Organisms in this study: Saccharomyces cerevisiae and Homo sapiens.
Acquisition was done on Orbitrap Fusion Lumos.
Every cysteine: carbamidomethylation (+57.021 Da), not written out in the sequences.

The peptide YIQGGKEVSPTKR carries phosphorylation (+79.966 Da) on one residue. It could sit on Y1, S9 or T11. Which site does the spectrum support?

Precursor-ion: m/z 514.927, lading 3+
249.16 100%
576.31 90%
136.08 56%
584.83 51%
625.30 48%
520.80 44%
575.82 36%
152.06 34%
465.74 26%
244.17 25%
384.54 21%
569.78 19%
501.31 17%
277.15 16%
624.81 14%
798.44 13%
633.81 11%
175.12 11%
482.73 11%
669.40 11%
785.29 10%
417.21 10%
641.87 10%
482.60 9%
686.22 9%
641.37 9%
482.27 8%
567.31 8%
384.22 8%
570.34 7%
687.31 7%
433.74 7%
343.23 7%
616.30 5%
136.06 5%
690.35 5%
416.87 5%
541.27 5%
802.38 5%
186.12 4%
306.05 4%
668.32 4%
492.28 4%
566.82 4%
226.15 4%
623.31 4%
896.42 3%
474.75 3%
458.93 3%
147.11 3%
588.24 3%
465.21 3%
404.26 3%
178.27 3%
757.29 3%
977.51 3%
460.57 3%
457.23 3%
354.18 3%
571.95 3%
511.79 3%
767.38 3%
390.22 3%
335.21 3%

S9 is the site: YIQGGKEVS[Phospho]PTKR. ion(s): y3 at 404.26 and y4 at 501.31 | fits: S9 | does not fit: T11. Take b2 at 277.15, y10²⁺ at 569.78 and y11²⁺ at 633.81: this evidence fits S9 and not Y1.

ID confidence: 99%
Peak assignments:
| m/z | ion |
|---|---|
| 136.08 | Imm-Y |
| 175.12 | y1 |
| 186.12 | GK internal |
| 249.16 | a2 |
| 277.15 | b2 |
| 335.21 | y6-H3PO4²⁺ |
| 404.26 | y3 |
| 460.57 | y12³⁺ |
| 482.27 | p-H3PO4³⁺ |
| 482.60 | p-H3PO4³⁺+i |
| 492.28 | y9-H3PO4²⁺ |
| 501.31 | y4 |
| 520.80 | y10-H3PO4²⁺ |
| 541.27 | y9²⁺ |
| 569.78 | y10²⁺ |
| 570.34 | y5-H3PO4 |
| 584.83 | y11-H3PO4²⁺ |
| 624.81 | y11-H2O²⁺ |
| 625.30 | y11-NH3²⁺ |
| 633.81 | y11²⁺ |
| 641.37 | y12-H3PO4²⁺ |
| 641.87 | y12-H3PO4²⁺+i |
| 668.32 | y5 |
| 669.40 | y6-H3PO4 |
| 690.35 | y12²⁺ |
| 767.38 | y6 |
| 798.44 | y7-H3PO4 |
| 896.42 | y7 |